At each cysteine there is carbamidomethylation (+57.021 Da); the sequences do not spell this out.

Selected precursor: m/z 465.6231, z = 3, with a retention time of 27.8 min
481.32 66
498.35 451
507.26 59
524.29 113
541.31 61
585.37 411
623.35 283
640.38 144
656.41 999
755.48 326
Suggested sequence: QGKVQVVASPLIR [0.90]
Elemental formula: C62H111N19O17
Error: +5.0 ppm
Share of listed intensity explained: 98%
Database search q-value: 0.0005
Organism: Arabidopsis thaliana
Neutral mass: 1393.847 Da
Marked peaks: y4-NH3 (481.32) | y4 (498.35) | b5-NH3 (524.29) | b5 (541.31) | y5 (585.37) | b6-NH3 (623.35) | b6 (640.38) | y6 (656.41) | y7 (755.48)

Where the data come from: The sample material stems from Arabidopsis thaliana. Protease: trypsin. Tandem mass spectra were obtained on Q Exactive.